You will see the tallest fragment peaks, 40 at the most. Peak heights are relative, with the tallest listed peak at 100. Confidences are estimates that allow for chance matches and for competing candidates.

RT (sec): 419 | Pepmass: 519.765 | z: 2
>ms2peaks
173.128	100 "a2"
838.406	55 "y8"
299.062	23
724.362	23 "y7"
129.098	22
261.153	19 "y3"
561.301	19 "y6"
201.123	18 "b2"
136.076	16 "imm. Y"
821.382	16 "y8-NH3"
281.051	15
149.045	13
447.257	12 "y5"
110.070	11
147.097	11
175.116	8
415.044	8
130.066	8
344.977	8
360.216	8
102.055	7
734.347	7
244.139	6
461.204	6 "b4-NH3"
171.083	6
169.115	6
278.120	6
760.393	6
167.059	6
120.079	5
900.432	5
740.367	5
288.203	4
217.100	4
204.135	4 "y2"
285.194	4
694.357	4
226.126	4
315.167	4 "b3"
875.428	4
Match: SLNYNSVGGK (confidence 99%)
Chemical formula: C44H71N13O16
Calculated monoisotopic mass: 1037.5142 Da
Intensity explained: 57%
Backbone bonds with an ion: 6 of 9
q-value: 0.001
Measured neutral mass: 1037.515 Da
Order not shown by the fragments: S1-L2, S6-V7, G9-K10

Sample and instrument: Digest: trypsin.